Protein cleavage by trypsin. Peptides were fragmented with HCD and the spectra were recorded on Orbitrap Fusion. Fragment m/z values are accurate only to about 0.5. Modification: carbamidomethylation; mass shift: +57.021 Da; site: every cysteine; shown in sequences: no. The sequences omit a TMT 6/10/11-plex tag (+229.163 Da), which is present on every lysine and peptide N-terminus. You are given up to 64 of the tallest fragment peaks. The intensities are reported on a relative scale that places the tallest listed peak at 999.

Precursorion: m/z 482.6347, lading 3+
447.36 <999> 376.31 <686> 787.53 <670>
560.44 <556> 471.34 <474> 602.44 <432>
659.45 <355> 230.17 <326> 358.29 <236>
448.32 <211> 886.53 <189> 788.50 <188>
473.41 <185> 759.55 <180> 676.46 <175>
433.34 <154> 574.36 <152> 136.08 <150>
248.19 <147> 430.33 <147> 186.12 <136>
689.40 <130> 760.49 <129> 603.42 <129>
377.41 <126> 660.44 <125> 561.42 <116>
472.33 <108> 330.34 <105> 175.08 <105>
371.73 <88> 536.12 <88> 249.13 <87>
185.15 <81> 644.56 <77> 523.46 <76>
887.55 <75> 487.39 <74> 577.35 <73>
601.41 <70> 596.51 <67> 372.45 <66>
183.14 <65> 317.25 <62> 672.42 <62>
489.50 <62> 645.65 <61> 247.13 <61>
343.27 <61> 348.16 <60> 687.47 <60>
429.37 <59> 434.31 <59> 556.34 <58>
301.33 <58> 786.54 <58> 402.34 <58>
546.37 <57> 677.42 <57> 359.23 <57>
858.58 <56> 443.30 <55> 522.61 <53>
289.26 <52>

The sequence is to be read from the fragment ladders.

The precursor is at m/z 482.6347, its charge is 3+, and its neutral mass is 1444.882 Da.

Starting from water plus a proton (19.018), the y series reads from the C-terminus:
y1 376.31: +357.29 = K(+229.16)
y2 447.36: +71.05 = A
y3 560.44: +113.08 = L/I
y5 787.53: +227.09 = a gap, perhaps A + R, or L/I + N, or Q + V
Remaining mass between the last y ion and MH+: 658.36 = a gap of unknown composition

b fragments, read from the N-terminus, starting with one proton (1.007):
b1 358.29: +357.28 = Q with the terminal +229.16
b2 471.34: +113.05 = L/I
b3 602.44: +131.10 = M
b? 886.53: +284.09 = a gap, perhaps F + H, or H + M(+15.99), or Q + R
Final b -> MH+ less water: 541.35 = a gap of unknown composition

b 602.44 plus y 787.53 differs from the neutral mass plus two protons by 56.93 = G

Sequence with mass gaps: QLMG<gap 227.09>LAK. Each L may be isoleucine.

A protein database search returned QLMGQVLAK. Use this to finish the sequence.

The gap of 227.09 is QV, calculated 227.127.
Whole peptide: calculated 1444.884 Da, measured 1444.882.

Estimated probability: 99%
Ions assigned: 376.31 y1, 447.36 y2, 560.44 y3, 787.53 y5, 358.29 b1, 471.34 b2, 602.44 b3, 886.53 b6, 536.12 b8^2+, 429.37 y2-18, 430.33 y2-17, 443.30 a2, 574.36 a3, 659.45 b4 or y4, 359.23 b1 13C, 377.41 y1 13C, 448.32 y2 13C, 472.33 b2 13C, 561.42 y3 13C, 603.42 b3 13C, 788.50 y5 13C, 887.55 b6 13C